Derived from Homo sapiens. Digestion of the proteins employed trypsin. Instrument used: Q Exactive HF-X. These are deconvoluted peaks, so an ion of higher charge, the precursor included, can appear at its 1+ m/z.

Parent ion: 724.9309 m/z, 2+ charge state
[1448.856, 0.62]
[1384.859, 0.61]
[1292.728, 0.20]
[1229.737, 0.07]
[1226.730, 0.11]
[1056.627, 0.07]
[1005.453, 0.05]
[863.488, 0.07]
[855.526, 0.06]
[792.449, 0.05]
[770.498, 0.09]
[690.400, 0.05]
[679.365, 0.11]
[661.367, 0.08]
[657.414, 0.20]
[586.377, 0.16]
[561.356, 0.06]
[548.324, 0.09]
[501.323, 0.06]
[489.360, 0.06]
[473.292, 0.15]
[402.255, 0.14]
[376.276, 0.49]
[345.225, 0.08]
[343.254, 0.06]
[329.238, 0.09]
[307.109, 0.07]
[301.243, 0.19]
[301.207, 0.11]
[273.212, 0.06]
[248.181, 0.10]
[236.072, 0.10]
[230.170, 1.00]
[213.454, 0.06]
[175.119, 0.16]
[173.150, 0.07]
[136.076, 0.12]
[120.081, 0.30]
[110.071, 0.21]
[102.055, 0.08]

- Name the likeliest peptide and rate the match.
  {"[TMT6plex]-ATALAIMGDK[TMT6plex]": "99%"}

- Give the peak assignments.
  230.17 → cleaved tag
273.21 → a1
301.21 → b1
376.28 → y1
402.26 → b2
473.29 → b3
548.32 → y3
586.38 → b4
657.41 → b5
679.37 → y4
770.50 → b6
792.45 → y5
863.49 → y6
1448.86 → precursor

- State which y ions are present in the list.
  y1, y3, y4, y5 and y6.

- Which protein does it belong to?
  Prolow-density lipoprotein receptor-related protein 1 (LRP1, Q07954), residues 1789 to 1798.